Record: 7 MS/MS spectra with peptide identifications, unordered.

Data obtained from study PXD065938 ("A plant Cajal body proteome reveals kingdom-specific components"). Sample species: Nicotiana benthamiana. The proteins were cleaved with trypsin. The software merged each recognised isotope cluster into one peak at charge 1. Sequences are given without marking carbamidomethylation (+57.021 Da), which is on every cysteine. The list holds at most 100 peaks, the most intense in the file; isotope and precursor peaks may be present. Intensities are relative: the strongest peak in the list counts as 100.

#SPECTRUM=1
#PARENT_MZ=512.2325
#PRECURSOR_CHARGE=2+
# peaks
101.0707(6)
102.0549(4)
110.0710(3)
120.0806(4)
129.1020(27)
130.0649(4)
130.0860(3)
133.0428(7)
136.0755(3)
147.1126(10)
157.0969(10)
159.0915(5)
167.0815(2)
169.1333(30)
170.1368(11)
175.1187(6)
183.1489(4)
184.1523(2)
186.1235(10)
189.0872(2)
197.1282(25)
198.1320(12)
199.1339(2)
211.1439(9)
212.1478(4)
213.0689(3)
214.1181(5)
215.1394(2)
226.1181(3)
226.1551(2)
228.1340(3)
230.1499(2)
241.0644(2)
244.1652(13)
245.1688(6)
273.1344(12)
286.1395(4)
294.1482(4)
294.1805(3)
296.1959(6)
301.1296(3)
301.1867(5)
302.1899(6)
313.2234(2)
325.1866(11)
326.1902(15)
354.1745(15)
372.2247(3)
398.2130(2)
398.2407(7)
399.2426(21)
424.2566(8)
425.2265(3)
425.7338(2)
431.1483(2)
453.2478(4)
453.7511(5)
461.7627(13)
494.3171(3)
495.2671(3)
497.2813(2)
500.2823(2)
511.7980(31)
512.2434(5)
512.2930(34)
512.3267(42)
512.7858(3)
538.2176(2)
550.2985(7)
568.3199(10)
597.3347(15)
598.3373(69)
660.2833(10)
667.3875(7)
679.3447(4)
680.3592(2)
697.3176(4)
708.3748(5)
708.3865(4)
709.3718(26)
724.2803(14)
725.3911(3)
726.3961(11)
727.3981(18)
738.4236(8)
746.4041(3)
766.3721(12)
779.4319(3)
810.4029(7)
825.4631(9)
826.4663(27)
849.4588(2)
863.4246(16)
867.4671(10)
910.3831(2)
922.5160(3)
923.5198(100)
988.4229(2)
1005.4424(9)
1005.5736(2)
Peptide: CPSEGQAFK (90%)
PTMs: only the fixed ones | Theoretical neutral mass: 1022.4491 Da | Explained intensity: 11% | Precursor neutral mass: 1022.450 Da
Ions assigned:
mz,ion
147.1126,y_1
294.1805,y_2
550.2985,y_5
679.3447,y_6
766.3721,y_7
863.4246,y_8
129.1020,y_1-H2O
130.0860,y_1-NH3
133.0428,a_1
101.0707,imm. Q
102.0549,imm. E
120.0806,imm. F

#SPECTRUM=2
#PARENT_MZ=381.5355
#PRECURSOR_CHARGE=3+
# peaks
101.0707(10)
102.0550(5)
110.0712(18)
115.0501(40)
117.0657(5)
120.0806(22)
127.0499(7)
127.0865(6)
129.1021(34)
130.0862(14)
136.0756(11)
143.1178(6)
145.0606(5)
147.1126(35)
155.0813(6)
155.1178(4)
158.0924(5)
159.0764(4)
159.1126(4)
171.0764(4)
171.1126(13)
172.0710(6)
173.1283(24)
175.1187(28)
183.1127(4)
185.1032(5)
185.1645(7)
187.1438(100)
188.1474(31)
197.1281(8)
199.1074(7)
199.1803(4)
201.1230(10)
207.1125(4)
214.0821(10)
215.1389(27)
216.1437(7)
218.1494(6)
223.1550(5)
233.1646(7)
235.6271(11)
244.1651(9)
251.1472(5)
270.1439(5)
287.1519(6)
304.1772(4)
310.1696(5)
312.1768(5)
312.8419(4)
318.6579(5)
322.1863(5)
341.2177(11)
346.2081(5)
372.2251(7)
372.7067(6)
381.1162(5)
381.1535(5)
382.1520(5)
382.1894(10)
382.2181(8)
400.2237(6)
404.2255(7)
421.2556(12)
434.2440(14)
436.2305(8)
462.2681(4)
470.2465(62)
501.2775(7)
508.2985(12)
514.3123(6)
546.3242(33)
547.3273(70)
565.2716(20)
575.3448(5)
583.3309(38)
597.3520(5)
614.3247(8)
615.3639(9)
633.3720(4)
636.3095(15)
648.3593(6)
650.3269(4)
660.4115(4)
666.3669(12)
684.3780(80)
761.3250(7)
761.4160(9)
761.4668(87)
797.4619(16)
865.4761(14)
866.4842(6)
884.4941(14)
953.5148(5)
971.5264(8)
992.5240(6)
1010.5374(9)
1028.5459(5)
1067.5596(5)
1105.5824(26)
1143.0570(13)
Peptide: GGGSSITLTGHR (99%)
PTMs: none | Theoretical neutral mass: 1141.5840 Da | Explained intensity: 27% | Precursor neutral mass: 1141.585 Da
Ions assigned:
mz,ion
175.1187,y_1
312.1768,y_2
185.1032,y_3^2+
470.2465,y_4
235.6271,y_4^2+
583.3309,y_5
684.3780,y_6
797.4619,y_7
884.4941,y_8
971.5264,y_9
1028.5459,y_10
115.0501,b_2
172.0710,b_3
158.0924,y_1-NH3
666.3669,y_6-H2O
953.5148,y_9-H2O
1010.5374,y_10-H2O
1067.5596,y_11-H2O
110.0712,imm. H

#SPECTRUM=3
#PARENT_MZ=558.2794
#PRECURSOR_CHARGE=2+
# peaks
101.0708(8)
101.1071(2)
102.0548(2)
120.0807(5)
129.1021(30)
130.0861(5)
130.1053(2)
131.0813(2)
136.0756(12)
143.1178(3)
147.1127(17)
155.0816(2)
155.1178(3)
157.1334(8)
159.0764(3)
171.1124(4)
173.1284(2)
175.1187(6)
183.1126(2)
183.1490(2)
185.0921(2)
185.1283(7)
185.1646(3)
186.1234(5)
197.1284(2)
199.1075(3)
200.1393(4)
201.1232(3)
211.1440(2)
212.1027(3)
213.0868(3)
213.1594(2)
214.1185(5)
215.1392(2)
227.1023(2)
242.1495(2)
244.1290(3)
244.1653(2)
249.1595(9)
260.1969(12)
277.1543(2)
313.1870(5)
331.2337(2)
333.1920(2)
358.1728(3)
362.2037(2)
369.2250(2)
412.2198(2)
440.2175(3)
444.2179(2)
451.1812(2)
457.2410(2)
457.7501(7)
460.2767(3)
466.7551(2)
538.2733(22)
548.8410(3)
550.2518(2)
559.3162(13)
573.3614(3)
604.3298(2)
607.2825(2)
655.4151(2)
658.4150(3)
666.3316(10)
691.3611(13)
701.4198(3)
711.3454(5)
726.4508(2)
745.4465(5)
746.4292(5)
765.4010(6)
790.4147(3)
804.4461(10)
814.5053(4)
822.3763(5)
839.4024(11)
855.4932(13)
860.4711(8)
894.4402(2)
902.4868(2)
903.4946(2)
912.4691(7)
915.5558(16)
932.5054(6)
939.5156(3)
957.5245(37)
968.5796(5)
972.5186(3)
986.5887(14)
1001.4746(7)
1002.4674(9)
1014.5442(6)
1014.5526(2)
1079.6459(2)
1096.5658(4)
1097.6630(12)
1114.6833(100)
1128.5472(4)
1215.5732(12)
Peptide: IYQNTYWK (90%)
PTMs: none | Theoretical neutral mass: 1114.5447 Da | Explained intensity: 18% | Precursor neutral mass: 1114.544 Da
Ions assigned:
mz,ion
147.1127,y_1
333.1920,y_2
711.3454,y_5
839.4024,y_6
1002.4674,y_7
277.1543,b_2
129.1021,y_1-H2O
130.0861,y_1-NH3
822.3763,y_6-NH3
249.1595,a_2
101.0708,imm. Q
101.1071,imm. K
136.0756,imm. Y
130.1053,y_1-H2O 13C

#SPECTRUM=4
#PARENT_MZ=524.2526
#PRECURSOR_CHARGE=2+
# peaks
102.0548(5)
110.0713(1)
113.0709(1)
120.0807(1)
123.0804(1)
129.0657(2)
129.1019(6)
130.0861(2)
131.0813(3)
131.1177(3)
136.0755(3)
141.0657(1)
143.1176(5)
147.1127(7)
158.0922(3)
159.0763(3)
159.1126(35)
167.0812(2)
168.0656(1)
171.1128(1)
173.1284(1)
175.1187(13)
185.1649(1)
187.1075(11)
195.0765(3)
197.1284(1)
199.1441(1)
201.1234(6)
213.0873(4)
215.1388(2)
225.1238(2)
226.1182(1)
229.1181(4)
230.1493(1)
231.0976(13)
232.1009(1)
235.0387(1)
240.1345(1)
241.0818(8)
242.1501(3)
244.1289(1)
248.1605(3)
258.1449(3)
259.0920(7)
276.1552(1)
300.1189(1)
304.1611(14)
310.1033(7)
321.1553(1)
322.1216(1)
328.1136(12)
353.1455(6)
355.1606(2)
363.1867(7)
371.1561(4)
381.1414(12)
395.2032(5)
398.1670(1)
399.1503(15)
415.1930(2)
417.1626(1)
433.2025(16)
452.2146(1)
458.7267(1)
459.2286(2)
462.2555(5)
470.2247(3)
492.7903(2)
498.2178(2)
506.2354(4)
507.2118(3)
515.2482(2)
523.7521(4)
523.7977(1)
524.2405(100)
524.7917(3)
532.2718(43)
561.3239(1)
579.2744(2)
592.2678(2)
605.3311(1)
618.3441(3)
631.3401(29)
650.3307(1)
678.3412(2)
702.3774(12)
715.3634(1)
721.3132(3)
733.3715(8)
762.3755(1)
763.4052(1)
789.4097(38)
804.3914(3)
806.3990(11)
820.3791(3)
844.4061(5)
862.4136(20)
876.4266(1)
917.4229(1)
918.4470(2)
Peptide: EESAVVEER (99%)
PTMs: none | Theoretical neutral mass: 1046.4880 Da | Explained intensity: 43% | Precursor neutral mass: 1046.491 Da
Ions assigned:
mz,ion
175.1187,y_1
304.1611,y_2
433.2025,y_3
532.2718,y_4
631.3401,y_5
702.3774,y_6
789.4097,y_7
918.4470,y_8
259.0920,b_2
417.1626,b_4
158.0922,y_1-NH3
415.1930,y_3-H2O
241.0818,b_2-H2O
328.1136,b_3-H2O
399.1503,b_4-H2O
498.2178,b_5-H2O
102.0548,a_1
231.0976,a_2
515.2482,prec-H2O^2+
131.0813,internal-SA-CO
141.0657,internal-SA-H2O
143.1176,internal-AV-CO
159.0763,internal-SA
171.1128,internal-AV
199.1441,internal-VV
201.1234,internal-VE-CO
229.1181,internal-VE
240.1345,internal-SAV-H2O
258.1449,internal-SAV
232.1009,a_2 13C

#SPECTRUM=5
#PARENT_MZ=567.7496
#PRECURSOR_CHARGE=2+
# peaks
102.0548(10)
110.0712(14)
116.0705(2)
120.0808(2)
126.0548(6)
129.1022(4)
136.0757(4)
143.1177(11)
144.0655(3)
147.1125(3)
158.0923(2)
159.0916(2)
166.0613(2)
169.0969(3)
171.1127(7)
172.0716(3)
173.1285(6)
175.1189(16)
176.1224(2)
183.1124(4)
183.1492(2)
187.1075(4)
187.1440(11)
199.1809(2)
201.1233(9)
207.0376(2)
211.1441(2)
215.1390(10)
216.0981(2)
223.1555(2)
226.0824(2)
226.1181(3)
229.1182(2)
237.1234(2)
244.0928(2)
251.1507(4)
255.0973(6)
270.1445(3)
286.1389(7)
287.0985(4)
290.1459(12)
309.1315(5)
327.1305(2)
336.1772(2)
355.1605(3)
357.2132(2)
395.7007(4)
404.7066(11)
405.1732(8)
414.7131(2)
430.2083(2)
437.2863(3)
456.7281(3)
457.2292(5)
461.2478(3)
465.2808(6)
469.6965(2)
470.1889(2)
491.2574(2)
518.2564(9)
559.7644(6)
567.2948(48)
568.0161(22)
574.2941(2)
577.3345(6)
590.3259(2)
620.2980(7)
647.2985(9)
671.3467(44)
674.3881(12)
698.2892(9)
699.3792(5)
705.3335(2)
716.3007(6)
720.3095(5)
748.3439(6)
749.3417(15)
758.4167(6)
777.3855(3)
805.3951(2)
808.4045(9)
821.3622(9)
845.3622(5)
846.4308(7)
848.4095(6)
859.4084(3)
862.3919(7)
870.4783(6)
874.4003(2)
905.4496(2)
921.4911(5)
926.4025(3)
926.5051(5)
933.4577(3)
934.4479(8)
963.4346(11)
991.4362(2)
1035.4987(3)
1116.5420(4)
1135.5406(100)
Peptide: [Acetyl]-TENTEIDDR (90%)
PTMs: acetylation on the N-terminus | Theoretical neutral mass: 1133.4837 Da | Explained intensity: 14% | Precursor neutral mass: 1133.485 Da
Ions assigned:
mz,ion
175.1189,y_1
290.1459,y_2
405.1732,y_3
518.2564,y_4
647.2985,y_5
748.3439,y_6
862.3919,y_7
991.4362,y_8
144.0655,b_1
158.0923,y_1-NH3
255.0973,b_2-H2O
470.1889,b_4-H2O
116.0705,a_1
102.0548,imm. E
176.1224,y_1 13C

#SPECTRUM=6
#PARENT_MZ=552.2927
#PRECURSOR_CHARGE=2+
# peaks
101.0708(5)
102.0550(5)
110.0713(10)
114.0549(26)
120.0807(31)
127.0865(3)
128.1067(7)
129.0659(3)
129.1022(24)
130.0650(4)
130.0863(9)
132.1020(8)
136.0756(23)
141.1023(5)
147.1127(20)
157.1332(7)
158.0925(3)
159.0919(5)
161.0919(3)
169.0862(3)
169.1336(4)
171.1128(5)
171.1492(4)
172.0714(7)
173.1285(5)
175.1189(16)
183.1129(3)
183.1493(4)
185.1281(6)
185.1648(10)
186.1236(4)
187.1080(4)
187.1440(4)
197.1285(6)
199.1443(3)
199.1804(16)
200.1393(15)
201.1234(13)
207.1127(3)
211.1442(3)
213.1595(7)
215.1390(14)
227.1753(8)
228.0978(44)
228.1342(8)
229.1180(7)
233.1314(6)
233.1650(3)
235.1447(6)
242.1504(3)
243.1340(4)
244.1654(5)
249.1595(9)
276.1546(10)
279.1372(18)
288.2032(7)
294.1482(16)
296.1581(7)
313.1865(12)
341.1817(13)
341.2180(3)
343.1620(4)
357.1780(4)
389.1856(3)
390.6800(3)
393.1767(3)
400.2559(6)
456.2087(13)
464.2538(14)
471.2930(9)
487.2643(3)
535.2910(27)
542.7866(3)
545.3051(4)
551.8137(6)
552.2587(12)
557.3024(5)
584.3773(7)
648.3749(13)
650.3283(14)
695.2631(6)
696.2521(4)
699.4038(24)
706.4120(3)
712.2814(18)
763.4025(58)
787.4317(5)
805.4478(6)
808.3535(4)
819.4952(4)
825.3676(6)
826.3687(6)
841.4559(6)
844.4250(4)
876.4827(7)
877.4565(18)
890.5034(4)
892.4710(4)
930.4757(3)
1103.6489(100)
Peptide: [Acetyl]-ANIDIAGIM[Oxidation]K (99%)
PTMs: acetylation on the N-terminus and oxidation on M9 | Theoretical neutral mass: 1102.5692 Da | Explained intensity: 36% | Precursor neutral mass: 1102.571 Da
Ions assigned:
mz,ion
147.1127,y_1
294.1482,y_2
464.2538,y_4
535.2910,y_5
648.3749,y_6
763.4025,y_7
876.4827,y_8
114.0549,b_1
228.0978,b_2
341.1817,b_3
456.2087,b_4
129.1022,y_1-H2O
130.0863,y_1-NH3
400.2559,y_4-CH4SO
471.2930,y_5-CH4SO
584.3773,y_6-CH4SO
699.4038,y_7-CH4SO
313.1865,a_3
242.1504,internal-IAG
343.1620,internal-NID
357.1780,internal-DIAG
389.1856,internal-AGIM[Oxidation]

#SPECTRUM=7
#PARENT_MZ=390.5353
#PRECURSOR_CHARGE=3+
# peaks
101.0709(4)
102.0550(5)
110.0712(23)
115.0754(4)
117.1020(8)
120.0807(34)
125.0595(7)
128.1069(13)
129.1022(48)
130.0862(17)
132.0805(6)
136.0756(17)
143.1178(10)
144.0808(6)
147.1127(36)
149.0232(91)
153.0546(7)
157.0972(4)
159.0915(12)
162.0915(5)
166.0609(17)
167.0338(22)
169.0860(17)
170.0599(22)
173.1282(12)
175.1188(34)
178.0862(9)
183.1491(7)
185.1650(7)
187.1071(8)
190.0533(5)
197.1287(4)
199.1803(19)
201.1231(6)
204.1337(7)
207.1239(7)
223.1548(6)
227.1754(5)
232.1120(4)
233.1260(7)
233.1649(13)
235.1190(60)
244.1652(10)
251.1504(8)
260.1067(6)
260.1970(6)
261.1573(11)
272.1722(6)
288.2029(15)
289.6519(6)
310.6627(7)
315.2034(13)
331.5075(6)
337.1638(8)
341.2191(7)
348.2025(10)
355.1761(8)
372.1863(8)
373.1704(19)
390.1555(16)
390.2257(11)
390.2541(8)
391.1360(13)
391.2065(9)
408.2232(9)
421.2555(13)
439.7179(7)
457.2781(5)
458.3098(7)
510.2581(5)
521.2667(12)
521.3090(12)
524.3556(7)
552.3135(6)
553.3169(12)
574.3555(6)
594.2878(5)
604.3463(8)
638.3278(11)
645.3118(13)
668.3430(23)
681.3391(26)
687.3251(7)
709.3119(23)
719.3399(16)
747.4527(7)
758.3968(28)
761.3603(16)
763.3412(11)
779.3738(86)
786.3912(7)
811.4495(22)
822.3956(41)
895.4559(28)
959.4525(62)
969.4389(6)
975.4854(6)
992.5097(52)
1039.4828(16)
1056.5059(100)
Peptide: IPHICNM[Oxidation]LR (99%)
PTMs: oxidation on M7 | Theoretical neutral mass: 1168.5845 Da | Explained intensity: 29% | Precursor neutral mass: 1168.584 Da
Ions assigned:
mz,ion
175.1188,y_1
288.2029,y_2
709.3119,y_5
822.3956,y_6
959.4525,y_7
1056.5059,y_8
348.2025,b_3
645.3118,y_5-CH4SO
758.3968,y_6-CH4SO
895.4559,y_7-CH4SO
992.5097,y_8-CH4SO
1039.4828,y_8-NH3
183.1491,a_2
110.0712,imm. H